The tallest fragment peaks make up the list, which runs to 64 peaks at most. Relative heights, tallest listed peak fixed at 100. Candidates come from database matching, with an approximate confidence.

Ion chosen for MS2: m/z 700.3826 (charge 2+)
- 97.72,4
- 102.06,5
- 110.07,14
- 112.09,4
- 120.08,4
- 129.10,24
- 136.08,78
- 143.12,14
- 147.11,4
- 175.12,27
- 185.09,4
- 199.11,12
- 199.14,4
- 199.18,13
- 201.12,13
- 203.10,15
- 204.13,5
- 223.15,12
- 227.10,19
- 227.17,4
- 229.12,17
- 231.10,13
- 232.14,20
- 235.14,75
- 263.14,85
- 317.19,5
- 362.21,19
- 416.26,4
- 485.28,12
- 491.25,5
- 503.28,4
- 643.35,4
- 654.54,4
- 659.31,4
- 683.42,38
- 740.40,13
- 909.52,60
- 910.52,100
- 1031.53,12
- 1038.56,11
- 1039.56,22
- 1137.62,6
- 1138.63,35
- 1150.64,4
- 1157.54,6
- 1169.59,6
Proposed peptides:
1. YVVEPEPGIVAAR, 99%
PTMs: none; Theoretical neutral mass: 1398.7507 Da; Mass error: -0.0 ppm; Cleavages seen: 7 of 12
Explained peaks: 102.06 [imm(E)], 112.09 [imm(R-NH3)], 136.08 [imm(Y)], 175.12 [y1], 199.11 [int(EP-CO)], 199.14 [int(VV)], 201.12 [int(VE-CO)], 227.10 [int(EP)], 229.12 [int(VE)], 235.14 [a2], 263.14 [b2], 317.19 [y3], 362.21 [b3], 416.26 [y4], 491.25 [b4], 683.42 [y7], 909.52 [y9], 1038.56 [y10], 1137.62 [y11]

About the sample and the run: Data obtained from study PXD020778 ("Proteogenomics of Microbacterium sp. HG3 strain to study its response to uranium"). Sample origin: Microbacterium sp. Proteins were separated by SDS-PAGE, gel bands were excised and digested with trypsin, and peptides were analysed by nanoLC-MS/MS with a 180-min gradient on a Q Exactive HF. Conditions of this sample: strain: HG3. Proteolysis: trypsin. The mass spectrometer used for acquisition was Q Exactive HF.